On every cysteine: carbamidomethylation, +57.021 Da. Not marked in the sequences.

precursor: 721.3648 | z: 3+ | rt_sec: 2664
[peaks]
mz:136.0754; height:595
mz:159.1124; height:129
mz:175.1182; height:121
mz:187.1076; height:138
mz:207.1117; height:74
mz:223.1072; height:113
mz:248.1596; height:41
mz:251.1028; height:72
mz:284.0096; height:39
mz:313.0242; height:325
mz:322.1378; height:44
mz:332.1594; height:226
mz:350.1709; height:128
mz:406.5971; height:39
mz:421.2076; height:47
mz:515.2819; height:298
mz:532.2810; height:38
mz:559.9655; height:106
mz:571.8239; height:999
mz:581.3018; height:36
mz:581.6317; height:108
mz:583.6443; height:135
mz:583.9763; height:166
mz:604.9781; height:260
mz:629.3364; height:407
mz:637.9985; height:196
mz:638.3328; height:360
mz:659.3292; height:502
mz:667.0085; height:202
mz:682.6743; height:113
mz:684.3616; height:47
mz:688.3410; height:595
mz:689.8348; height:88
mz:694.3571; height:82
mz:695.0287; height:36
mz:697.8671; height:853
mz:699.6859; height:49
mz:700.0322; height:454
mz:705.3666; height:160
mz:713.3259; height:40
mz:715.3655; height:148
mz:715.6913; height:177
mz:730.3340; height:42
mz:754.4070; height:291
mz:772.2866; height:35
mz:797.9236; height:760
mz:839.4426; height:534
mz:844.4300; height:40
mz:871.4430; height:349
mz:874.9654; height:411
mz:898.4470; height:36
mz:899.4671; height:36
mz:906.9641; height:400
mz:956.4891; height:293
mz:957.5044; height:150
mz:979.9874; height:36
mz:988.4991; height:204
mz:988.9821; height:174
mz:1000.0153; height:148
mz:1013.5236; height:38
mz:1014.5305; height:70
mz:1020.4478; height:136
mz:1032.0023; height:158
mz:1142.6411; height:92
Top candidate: VSYAM[+15.9949]SLHDLPARPTAFNR
Reliability: firm, 99%
Calculated mass: 2161.0739 Da | Mass error: -0.6 ppm | Intensity explained: 78% | Bonds covered: 12 of 18 | From protein: Transmembrane and coiled-coil domains protein 2 (TMCC2, O75069) | Stretches of unproven order: P11-R13, P14-N18
Annotation: 175.12 is y1 +R | 705.37 is y6 | 515.28 is y9²⁺ +PAR | 1142.64 is y10 +L | 571.82 is y10²⁺ | 629.34 is y11²⁺ +D | 697.87 is y12²⁺ +H | 754.41 is y13²⁺ +L | 797.92 is y14²⁺ +S | 871.44 is y15²⁺ +M[+15.9949] | 906.96 is y16²⁺ +A | 604.98 is y16³⁺ | 988.50 is y17²⁺ +Y | 659.33 is y17³⁺ | 1032.00 is y18²⁺ +S | 187.11 is b2 +VS | 350.17 is b3 +Y | 421.21 is b4 +A | 1020.45 is b9 | 688.34 is y6-NH3 | 839.44 is y15-CH4SO²⁺ | 874.97 is y16-CH4SO²⁺ | 898.45 is y16-NH3²⁺ | 956.49 is y17-CH4SO²⁺ | 979.99 is y17-NH3²⁺ | 1000.02 is y18-CH4SO²⁺ | 332.16 is b3-H2O | 159.11 is a2 | 700.03 is p-CH4SO³⁺ | 715.37 is p-H2O³⁺ | 715.69 is p-NH3³⁺ | 223.11 is internal SY-CO | 251.10 is internal SY | 322.14 is internal SYA | 136.08 is imm Y

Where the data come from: Organism of origin: Homo sapiens. Enzymatic digestion was performed using trypsin. For these spectra the fragmentation method was HCD.